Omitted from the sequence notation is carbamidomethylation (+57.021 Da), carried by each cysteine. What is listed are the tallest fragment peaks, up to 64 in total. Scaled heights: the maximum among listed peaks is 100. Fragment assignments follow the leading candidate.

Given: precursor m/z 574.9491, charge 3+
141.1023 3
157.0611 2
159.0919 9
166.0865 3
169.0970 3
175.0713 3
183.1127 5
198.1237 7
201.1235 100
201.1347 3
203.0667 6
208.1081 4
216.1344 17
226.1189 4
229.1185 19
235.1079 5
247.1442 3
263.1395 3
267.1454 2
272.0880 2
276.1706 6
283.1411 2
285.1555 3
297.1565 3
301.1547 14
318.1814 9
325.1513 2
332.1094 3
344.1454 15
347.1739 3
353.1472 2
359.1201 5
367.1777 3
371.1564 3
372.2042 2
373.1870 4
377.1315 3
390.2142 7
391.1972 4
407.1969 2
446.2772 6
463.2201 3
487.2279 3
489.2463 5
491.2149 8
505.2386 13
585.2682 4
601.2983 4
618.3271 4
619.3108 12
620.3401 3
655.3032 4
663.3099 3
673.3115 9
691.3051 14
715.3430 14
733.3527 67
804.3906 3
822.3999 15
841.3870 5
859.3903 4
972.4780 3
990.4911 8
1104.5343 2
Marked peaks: 141.1023 is internal PA-CO | 157.0611 is internal SS-H2O | 159.0919 is imm W | 169.0970 is internal PA | 175.0713 is internal SS | 198.1237 is internal SK-H2O | 201.1235 is a2 | 203.0667 is internal SD | 216.1344 is internal SK | 229.1185 is b2 | 276.1706 is internal FK | 283.1411 is internal NPA | 301.1547 is b5-H2O^2 | 318.1814 is y2 | 344.1454 is b3 | 367.1777 is b6^2 | 371.1564 is internal PASD | 377.1315 is internal SDSS | 390.2142 is internal FKN | 391.1972 is internal DFK | 407.1969 is b7-NH3^2 | 446.2772 is y3 | 463.2201 is a4 | 489.2463 is internal SSKW | 491.2149 is b4 | 505.2386 is internal DFKN | 601.2983 is b5-H2O | 619.3108 is b5 | 620.3401 is y5 | 715.3430 is b6-H2O | 733.3527 is b6 | 804.3906 is y7-H2O | 822.3999 is y7 | 972.4780 is y9-H2O | 990.4911 is y9 | 1104.5343 is y10
Peptide call: DLDFKNPASDSSKWL, 99%
Modified residues: none | Error: -0.3 ppm | Share of listed intensity explained: 78% | Taxon: Caenorhabditis elegans | Precursor neutral mass: 1721.825 Da | Residues the ladder does not order: D1-L2, P7-A8, S9-D10, W14-L15

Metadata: The specimen is from Caenorhabditis elegans. Sample details: strain: syp-4::ha(ie29); gfp::cosa-1(meIs8); genotype: HA-tagged SYP-4, GFP-tagged COSA-1; material: meiotic nuclei from germline; time: young adult (48 hours after L1); medium: peptone-enriched nematode growth medium with E. coli OP50; treatment: bait: anti-HA antibody (SYP-4::HA); extract: anti-HA immunoprecipitation, in-gel digestion. The enzyme used for digestion was chymotrypsin.